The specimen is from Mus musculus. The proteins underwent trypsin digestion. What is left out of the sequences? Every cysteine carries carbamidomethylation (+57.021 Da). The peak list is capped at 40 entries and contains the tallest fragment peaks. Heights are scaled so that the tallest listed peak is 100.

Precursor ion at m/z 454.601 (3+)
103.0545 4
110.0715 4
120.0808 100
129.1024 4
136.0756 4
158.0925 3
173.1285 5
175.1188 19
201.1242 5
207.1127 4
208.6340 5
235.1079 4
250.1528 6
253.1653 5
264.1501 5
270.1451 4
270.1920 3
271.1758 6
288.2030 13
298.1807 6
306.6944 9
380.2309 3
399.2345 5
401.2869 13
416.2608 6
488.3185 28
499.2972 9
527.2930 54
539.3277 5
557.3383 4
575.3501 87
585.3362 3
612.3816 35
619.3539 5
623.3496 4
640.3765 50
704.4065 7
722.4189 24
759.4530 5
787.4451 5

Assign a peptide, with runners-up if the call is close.
IREQLFSSLLR (confidence 99%)

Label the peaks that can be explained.
120.0808 → imm. F
158.0925 → y1-17
173.1285 → internal SL-28
175.1188 → y1
201.1242 → internal SL
207.1127 → internal FS-28
235.1079 → internal FS
253.1653 → b2-17
264.1501 → b4(2+)
270.1920 → b2
271.1758 → y2-17
288.2030 → y2
399.2345 → b3
401.2869 → y3
488.3185 → y4
499.2972 → a4
527.2930 → b4
557.3383 → y5-18
575.3501 → y5
585.3362 → b10-18(2+)
612.3816 → a5
623.3496 → b5-17
640.3765 → b5
704.4065 → y6-18
722.4189 → y6
759.4530 → a6
787.4451 → b6

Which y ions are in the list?
y1, y2, y3, y4, y5 and y6.

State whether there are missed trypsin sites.
1, after R2.

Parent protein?
Antigen peptide transporter 2 (Tap2, P36371), residues 224 to 234.

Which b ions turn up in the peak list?
b2, b3, b4, b5 and b6.